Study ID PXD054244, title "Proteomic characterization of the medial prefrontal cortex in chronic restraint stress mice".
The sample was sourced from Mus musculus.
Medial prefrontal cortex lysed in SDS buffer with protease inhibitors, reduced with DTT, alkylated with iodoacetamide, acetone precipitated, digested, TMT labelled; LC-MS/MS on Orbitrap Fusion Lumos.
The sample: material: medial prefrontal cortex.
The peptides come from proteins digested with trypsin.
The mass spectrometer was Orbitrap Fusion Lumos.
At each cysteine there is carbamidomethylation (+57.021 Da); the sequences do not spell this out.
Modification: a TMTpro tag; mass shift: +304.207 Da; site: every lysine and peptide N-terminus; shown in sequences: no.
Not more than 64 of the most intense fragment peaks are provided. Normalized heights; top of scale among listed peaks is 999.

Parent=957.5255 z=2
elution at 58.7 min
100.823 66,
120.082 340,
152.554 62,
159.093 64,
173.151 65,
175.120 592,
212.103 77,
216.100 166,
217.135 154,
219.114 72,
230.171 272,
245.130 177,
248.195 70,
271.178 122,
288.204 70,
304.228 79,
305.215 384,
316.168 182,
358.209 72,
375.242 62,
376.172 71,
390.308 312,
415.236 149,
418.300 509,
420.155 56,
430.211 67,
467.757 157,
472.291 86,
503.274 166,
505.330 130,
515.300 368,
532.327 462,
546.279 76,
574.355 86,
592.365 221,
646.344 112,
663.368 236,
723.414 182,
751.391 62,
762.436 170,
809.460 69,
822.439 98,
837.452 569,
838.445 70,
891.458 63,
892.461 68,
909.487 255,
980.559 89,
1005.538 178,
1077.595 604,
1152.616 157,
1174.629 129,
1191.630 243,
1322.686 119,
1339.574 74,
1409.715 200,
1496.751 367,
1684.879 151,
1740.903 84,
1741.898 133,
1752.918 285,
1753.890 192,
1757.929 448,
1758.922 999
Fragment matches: 175.120: y1 +R, 288.204: y2 +L, 532.327: y4 +PF, 663.368: y5 +M, 762.436: y6 +V, 1077.595: y9 +PAF, 1191.630: y10 +N, 1322.686: y11 +M, 1409.715: y12 +S, 1496.751: y13 +S, 418.300: b1 +L, 505.330: b2 +S, 592.365: b3 +S, 723.414: b4 +M, 837.452: b5 +N, 1005.538: b7 +PA, 1152.616: b8 +F, 271.178: y2-NH3, 515.300: y4-NH3, 646.344: y5-NH3, 1174.629: y10-NH3, 574.355: b3-H2O, 390.308: a1, 809.460: a5, 212.103: int NP, 217.135: int PF-CO, 219.114: int AF, 245.130: int PF, 316.168: int PAF, 376.172: int MPF, 415.236: int PAFV, 420.155: int SSMN, 430.211: int NPAF, 546.279: int PAFVM, 120.082: imm F, 305.215: intact tag
Call: LSSMNPAFVMPFLR
Est. probability: 99%
Runners-up: n/a
Modifications: only the fixed ones
Precursor mass error: +7.1 ppm
Matched intensity: 64%
Cleavages seen: 11 of 13
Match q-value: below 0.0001
Source protein: Serine/threonine-protein kinase mTOR (Mtor, Q9JLN9)
Location: 718-731
Taxon: Mus musculus